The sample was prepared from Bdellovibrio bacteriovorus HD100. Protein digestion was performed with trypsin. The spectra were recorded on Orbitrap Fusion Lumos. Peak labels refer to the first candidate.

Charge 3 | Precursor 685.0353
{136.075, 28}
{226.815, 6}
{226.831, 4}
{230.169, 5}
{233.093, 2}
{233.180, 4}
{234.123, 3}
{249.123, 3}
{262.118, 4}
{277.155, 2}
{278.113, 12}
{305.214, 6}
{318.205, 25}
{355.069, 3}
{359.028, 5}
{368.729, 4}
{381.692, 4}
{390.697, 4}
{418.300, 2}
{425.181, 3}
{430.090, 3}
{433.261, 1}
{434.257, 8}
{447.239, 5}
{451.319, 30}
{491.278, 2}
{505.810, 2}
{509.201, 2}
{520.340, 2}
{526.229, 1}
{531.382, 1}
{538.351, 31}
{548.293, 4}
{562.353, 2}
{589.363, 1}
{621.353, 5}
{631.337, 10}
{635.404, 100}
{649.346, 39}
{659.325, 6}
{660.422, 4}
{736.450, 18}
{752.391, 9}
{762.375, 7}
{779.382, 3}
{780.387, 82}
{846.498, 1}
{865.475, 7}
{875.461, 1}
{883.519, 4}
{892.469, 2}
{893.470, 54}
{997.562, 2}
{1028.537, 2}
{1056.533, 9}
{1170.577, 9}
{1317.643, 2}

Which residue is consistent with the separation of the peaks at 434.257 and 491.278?
Gap 57.021: glycine (G), residue mass 57.021.

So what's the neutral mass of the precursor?
The m/z less the proton mass (1.00728), all multiplied by 3, is 2052.084 Da.

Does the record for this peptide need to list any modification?
Yes - a TMTpro tag on the N-terminus and a TMTpro tag on K13.

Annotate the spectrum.
y1 +K[+304.2071] 451.319, y2 +S 538.351, y3 +P 635.404, y3(2+) 318.205, y4 +T 736.450, y4(2+) 368.729, y5 +F 883.519, y6 +N 997.562, b1 +[+304.2071]-E 434.257, b2 +G 491.278, b4 +GT 649.346, b5 +M 780.387, b6 +I 893.470, b7 +Y 1056.533, b8 +N 1170.577, b9 +F 1317.643, y2-18 520.340, y5-18(2+) 433.261, b4-18 631.337, b5-18 762.375, b6-18 875.461, a4 621.353, a5 752.391, a6 865.475, a7 1028.537, int. TM 233.093, int. NF-28 234.123, int. FT 249.123, int. NF 262.118, int. IY 277.155, int. YN 278.113, int. YNF 425.181, int. YNFT 526.229, immonium Y 136.075, cleaved tag 305.214

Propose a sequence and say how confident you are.
[+304.2071]-EGGTMIYNFTPSK[+304.2071]
Conf.: 99%
Alternatives: n/a

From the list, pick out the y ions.
y1, y2, y3, y4, y5 and y6.

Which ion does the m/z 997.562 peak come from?
The peak at m/z 997.562 is assigned to y6, which represents the last 6 residues (NFTPSK), charge 1+.